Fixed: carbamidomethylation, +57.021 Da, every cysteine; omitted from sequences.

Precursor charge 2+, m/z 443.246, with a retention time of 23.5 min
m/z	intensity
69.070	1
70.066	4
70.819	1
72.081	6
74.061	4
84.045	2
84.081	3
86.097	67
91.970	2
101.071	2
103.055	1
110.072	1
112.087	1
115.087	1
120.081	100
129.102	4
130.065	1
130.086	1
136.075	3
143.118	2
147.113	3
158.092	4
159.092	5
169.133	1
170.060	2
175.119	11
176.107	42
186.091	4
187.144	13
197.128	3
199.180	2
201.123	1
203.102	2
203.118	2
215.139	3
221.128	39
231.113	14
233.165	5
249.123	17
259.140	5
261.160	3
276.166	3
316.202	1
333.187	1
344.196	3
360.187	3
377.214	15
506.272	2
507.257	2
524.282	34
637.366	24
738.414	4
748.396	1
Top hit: FTIFTTR (99%)
Mods: none | Calculated monoisotopic mass: 884.4756 Da | Bond coverage: 6 of 6 | Precursor neutral mass: 884.477 Da
Matched peaks:
69.070	1	unassigned
70.066	4	unassigned
70.819	1	unassigned
72.081	6	unassigned
74.061	4	immonium T
84.045	2	unassigned
84.081	3	unassigned
86.097	67	immonium L/I
91.970	2	unassigned
101.071	2	unassigned
103.055	1	unassigned
110.072	1	unassigned
112.087	1	immonium R-NH3
115.087	1	unassigned
120.081	100	immonium F
129.102	4	unassigned
130.065	1	unassigned
130.086	1	unassigned
136.075	3	unassigned
143.118	2	unassigned
147.113	3	unassigned
158.092	4	y1-NH3+
159.092	5	unassigned
169.133	1	unassigned
170.060	2	unassigned
175.119	11	y1+
176.107	42	unassigned
186.091	4	unassigned
187.144	13	internal-TI-CO
197.128	3	internal-TI-H2O
199.180	2	unassigned
201.123	1	unassigned
203.102	2	internal-TT
203.118	2	unassigned
215.139	3	internal-TI
221.128	39	a2+
231.113	14	b2-H2O+
233.165	5	internal-IF-CO
249.123	17	b2+
259.140	5	y2-NH3+
261.160	3	internal-IF
276.166	3	y2+
316.202	1	unassigned
333.187	1	unassigned
344.196	3	b3-H2O+
360.187	3	y3-NH3+
377.214	15	y3+
506.272	2	y4-H2O+
507.257	2	y4-NH3+
524.282	34	y4+
637.366	24	y5+
738.414	4	y6+
748.396	1	unassigned

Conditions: The peptides result from digestion with trypsin. For these measurements the instrument was Q Exactive and fragmentation was done by HCD.